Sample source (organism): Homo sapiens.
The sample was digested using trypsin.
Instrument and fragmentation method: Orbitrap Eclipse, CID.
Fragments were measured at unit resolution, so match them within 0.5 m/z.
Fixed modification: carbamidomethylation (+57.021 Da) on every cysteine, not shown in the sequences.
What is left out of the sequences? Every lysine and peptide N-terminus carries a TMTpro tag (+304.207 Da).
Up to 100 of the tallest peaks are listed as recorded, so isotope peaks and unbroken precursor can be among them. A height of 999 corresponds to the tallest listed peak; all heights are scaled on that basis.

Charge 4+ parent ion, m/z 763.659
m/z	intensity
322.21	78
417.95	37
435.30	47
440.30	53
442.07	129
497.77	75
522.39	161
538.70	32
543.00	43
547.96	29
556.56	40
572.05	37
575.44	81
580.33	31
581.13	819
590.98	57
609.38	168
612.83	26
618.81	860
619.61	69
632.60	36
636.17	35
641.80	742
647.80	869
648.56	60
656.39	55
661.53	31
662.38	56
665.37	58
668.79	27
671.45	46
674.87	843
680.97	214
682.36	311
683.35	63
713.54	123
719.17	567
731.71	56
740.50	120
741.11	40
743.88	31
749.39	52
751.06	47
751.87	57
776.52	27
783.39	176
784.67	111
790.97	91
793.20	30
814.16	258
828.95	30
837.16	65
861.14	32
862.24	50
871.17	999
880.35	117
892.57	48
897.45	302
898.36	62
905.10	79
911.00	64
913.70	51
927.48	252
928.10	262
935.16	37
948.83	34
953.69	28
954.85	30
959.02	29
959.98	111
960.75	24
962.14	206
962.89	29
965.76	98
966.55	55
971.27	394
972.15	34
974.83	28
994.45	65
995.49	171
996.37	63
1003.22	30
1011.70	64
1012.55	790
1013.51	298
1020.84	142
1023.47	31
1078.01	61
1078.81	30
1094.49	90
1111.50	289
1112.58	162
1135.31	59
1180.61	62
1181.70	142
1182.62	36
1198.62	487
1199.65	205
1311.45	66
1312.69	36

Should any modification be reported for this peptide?
None to report.

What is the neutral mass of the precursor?
3050.607 Da, the result of (m/z minus 1.00728) times 4.

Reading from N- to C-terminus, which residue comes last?
That is arginine (R).

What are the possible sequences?
KSVREDGVFNISVDNTCSLFR, probability 99%

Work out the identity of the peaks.
322.21 → y2
435.30 → y3
522.39 → y4
581.13 → b10³⁺
618.81 → b11³⁺
656.39 → y11²⁺
665.37 → y5-NH3
680.97 → b13³⁺
682.36 → y5
683.35 → y5 iso1
713.54 → y12²⁺
719.17 → b14³⁺
740.50 → b8²⁺
783.39 → y6
790.97 → b16³⁺
814.16 → b9²⁺
871.17 → b10²⁺
880.35 → y7-NH3
897.45 → y7
898.36 → y7 iso1
927.48 → b11²⁺
959.98 → b20³⁺
962.14 → b12-H2O²⁺
971.27 → b12²⁺
994.45 → y8-H2O
995.49 → y8-NH3
996.37 → y8-NH3 iso1
1012.55 → y8
1013.51 → y8 iso1
1020.84 → b13²⁺
1094.49 → y9-NH3
1111.50 → y9
1112.58 → y9 iso1
1198.62 → y10
1199.65 → y10 iso1

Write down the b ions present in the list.
b8, b9, b10, b11, b12, b13, b14, b16 and b20.

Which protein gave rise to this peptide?
GMP synthase [glutamine-hydrolyzing] (GMPS, P49915), residues 121 to 141.